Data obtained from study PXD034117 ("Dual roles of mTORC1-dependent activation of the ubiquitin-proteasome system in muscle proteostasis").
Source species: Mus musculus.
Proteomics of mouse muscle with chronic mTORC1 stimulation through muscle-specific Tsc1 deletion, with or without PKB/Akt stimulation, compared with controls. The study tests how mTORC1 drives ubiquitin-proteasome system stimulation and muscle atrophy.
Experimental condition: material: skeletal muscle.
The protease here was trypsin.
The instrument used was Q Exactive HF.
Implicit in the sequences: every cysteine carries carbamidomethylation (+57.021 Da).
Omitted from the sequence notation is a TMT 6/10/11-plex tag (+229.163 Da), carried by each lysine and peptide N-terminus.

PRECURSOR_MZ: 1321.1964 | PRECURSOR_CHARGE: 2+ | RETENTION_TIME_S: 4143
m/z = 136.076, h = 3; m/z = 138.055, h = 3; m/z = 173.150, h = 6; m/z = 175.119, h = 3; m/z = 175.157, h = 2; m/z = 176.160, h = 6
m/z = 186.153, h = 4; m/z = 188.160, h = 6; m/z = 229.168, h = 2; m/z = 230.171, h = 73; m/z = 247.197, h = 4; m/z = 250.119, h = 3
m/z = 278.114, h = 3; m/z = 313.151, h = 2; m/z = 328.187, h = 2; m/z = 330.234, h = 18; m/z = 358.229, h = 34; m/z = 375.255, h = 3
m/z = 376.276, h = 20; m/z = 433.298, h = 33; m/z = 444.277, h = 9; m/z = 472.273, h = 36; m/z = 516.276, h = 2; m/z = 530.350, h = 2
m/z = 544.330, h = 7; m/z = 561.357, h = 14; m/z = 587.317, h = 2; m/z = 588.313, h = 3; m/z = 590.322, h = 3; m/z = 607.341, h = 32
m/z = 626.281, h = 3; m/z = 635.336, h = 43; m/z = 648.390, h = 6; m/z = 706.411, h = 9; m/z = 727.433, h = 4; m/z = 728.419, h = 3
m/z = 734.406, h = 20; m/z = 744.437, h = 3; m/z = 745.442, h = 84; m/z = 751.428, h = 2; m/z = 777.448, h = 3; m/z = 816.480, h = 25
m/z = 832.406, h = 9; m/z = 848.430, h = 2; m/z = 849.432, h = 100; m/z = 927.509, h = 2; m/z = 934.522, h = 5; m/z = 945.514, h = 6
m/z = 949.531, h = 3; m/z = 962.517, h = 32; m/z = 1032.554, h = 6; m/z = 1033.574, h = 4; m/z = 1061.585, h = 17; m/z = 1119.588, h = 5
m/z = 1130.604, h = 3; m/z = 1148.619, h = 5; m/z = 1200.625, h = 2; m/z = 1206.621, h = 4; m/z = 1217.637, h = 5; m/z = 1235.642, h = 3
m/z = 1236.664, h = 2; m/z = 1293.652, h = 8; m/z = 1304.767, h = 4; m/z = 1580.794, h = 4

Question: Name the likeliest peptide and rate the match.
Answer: QNYVDLVSSLSSSSEAPSQGK - 99%

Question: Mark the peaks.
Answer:
y1 376.276
y2 433.298
y3 561.357
y4 648.390
y5 745.442
y6 816.480
y7 945.514
y8 1032.554
y9 1119.588
y10 1206.621
y11 1293.652
y14 1580.794
b1 358.229
b2 472.273
b3 635.336
b4 734.406
b5 849.432
b6 962.517
b7 1061.585
b8 1148.619
b9 1235.642
y3-NH3 544.330
y5-H2O 727.433
y5-NH3 728.419
y7-H2O 927.509
b5-NH3 832.406
b8-H2O 1130.604
b9-H2O 1217.637
a1 330.234
a2 444.277
a3 607.341
a4 706.411
a6 934.522
internal NY-CO 250.119
internal NY 278.114
internal PSQ 313.151
internal VDL 328.187
immonium Y 136.076
whole tag 230.171

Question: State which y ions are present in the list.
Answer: y1, y2, y3, y4, y5, y6, y7, y8, y9, y10, y11 and y14.

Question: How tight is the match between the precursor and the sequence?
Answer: Theoretical m/z 1321.1897; mass error +5.1 ppm.